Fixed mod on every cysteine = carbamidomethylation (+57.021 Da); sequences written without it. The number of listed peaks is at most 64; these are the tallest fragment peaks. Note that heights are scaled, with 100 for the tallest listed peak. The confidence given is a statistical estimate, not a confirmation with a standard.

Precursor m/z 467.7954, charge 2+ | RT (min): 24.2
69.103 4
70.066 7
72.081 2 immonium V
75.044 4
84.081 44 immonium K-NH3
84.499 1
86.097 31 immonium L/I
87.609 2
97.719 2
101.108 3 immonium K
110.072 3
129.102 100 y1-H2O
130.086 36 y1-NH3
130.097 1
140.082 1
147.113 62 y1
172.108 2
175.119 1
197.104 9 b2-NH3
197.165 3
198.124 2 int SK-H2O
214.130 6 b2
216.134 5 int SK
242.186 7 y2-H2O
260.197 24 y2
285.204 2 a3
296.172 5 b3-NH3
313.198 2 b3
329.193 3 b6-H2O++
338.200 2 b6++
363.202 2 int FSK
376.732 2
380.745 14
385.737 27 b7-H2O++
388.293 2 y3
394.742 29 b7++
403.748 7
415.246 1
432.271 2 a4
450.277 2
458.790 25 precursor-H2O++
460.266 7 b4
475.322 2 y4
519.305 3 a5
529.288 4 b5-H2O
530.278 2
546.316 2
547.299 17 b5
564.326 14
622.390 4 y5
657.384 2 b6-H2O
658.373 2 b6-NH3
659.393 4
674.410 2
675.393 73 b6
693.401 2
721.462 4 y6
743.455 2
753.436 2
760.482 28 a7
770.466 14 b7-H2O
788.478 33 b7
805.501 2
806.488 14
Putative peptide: GRVFSKLK
ID confidence: confident, 99%
Calculated mass: 933.5760 Da
Intensity explained: 86%
Backbone bonds with an ion: 6 of 7
Species: Homo sapiens
Observed mass: 933.576 Da
Residues whose order the peaks leave open: G1-R2

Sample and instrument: Organism(s): Homo sapiens. Punch biopsies homogenised in liquid nitrogen, SDC lysis with TCEP/chloroacetamide, trypsin digestion, SDB-RPS StageTip cleanup; nano-LC on C18 column (55 min gradient), Q Exactive Plus DDA with HCD, label-free MaxQuant quantification. Enzyme used for proteolysis: trypsin. Fragmentation | HCD.